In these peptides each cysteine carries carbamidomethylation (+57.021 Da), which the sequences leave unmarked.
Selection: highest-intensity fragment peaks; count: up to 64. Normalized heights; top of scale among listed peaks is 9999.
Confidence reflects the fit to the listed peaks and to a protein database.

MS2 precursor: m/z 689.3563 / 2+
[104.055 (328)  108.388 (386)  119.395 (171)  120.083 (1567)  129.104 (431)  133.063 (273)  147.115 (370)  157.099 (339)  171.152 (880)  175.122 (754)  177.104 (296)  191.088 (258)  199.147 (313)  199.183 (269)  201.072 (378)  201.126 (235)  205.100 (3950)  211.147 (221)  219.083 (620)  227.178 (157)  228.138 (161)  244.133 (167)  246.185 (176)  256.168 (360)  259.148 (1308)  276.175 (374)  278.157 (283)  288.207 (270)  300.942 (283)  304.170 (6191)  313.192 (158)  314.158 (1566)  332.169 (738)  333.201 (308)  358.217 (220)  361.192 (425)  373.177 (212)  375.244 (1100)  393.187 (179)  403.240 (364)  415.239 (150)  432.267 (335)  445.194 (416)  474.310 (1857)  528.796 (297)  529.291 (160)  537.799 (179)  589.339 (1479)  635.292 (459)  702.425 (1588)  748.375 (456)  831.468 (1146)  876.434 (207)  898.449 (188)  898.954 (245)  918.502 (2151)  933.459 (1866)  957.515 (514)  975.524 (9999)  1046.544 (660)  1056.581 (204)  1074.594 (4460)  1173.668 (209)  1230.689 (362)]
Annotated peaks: {"y_1 +K": 147.115, "y_2 +M": 278.157, "y_3 +D": 393.187, "y_5 +NQ": 635.292, "y_6 +L": 748.375, "y_7 +Q": 876.434, "y_8 +G": 933.459, "y_9 +L": 1046.544, "b_2 +MS": 219.083, "b_3 +L": 332.169, "y_1-H2O": 129.104, "b_2-H2O": 201.072, "b_3-H2O": 314.158, "a_2": 191.088, "a_3": 304.170, "immonium M": 104.055}
Candidates:
* MSLLGQLNQDMK [0.99]
Calculated monoisotopic mass: 1376.6792 Da; Error: +13.7 ppm; Bond coverage: 9 of 11; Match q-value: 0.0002; Source protein: GatB/YqeY domain-containing protein (yqeY, A0A1D2LUX2); Residues whose order the peaks leave open: M1-S2, N8-Q9
Likely also present: FGVVGSEIDSVIR (2+, m/z 689.38): y_1 175.122, b_2 205.100, y_2 288.207, b_4 403.240, y_4 474.310, y_5 589.339, y_6 702.425, y_7 831.468, y_8 918.502, y_9 975.524, y_10 1074.594, y_11 1173.668, y_12 1230.689

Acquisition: Recorded for this sample: material: bacterial cells; medium: meat simulation medium; time: exponential growth phase. The protein sample was treated with trypsin for digestion. Precursors were fragmented using HCD; instrument: Q Exactive HF-X.